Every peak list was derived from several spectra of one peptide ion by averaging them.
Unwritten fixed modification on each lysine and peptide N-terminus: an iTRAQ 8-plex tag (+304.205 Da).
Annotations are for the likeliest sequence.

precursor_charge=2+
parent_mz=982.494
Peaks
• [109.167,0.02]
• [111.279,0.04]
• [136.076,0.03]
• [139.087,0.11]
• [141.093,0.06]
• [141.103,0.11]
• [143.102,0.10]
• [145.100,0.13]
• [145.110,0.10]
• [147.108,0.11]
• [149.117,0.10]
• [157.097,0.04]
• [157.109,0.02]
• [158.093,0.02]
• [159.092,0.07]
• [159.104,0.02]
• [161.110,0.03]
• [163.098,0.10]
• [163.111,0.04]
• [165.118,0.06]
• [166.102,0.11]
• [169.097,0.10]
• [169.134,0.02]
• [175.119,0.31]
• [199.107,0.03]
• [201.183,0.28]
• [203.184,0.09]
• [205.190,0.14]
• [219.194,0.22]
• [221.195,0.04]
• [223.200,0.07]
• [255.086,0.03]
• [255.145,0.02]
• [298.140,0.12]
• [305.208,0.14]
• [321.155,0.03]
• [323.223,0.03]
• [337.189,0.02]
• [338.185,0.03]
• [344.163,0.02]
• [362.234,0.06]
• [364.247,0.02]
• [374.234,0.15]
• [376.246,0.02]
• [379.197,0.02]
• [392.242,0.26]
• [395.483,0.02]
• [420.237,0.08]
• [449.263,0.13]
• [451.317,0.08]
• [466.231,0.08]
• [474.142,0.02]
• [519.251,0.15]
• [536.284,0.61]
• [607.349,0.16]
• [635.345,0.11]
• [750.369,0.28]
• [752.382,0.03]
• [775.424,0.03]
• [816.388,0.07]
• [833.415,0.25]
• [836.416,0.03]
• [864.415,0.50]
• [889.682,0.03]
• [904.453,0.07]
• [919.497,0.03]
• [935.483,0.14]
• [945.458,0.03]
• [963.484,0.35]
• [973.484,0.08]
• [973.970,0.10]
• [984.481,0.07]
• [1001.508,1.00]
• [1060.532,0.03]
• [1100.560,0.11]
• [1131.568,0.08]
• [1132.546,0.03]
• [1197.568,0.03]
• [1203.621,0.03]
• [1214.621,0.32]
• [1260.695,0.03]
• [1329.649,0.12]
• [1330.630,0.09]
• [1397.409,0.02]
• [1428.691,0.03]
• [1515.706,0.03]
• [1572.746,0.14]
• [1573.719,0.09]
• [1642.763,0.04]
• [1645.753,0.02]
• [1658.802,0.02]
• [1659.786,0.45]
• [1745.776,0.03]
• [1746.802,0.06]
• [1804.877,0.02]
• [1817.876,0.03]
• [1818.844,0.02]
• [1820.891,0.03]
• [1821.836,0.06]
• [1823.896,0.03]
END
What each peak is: y1+ at 175.119 | y2+ at 338.185 | y4+ at 536.284 | y7+ at 833.415 | y8+ at 904.453 | y9+ at 1001.508 | y10+ at 1100.560 | y11+ at 1214.621 | y12+ at 1329.649 | y13+ at 1515.706 | y14+ at 1572.746 | b1+ at 392.242 | b2+ at 449.263 | b3+ at 635.345 | b4+ at 750.369 | b5+ at 864.415 | b6+ at 963.484 | b7+ at 1060.532 | b8+ at 1131.568 | b11+ at 1428.691 | y1-H2O+ at 157.109 | y1-NH3+ at 158.093 | y2-NH3+ at 321.155 | y4-NH3+ at 519.251 | y7-NH3+ at 816.388 | y9-NH3+ at 984.481 | y11-NH3+ at 1197.568 | b6-H2O+ at 945.458 | a1+ at 364.247 | a3+ at 607.349 | a5+ at 836.416 | a6+ at 935.483 | precursor-H2O++ at 973.484 | precursor-NH3++ at 973.970 | PA-CO internal at 141.103 | PA internal at 169.097 | PT internal at 199.107 | PAE internal at 298.140 | PAPA internal at 337.189 | PAPAE internal at 466.231 | immonium Y at 136.076 | immonium W at 159.092 | intact tag at 305.208 | y12+ 13C at 1330.630
Top hit: SGWDNVPAPAEPTYR (confidence 0.99)
Mods: only the fixed ones
Calculated monoisotopic mass: 1962.9742 Da
Matched intensity: 64%
Bonds covered: 11 of 14
Order not fixed by the main ion series: P9-E11, P12-T13

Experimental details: The sample material stems from Escherichia coli. The fragments were produced by HCD.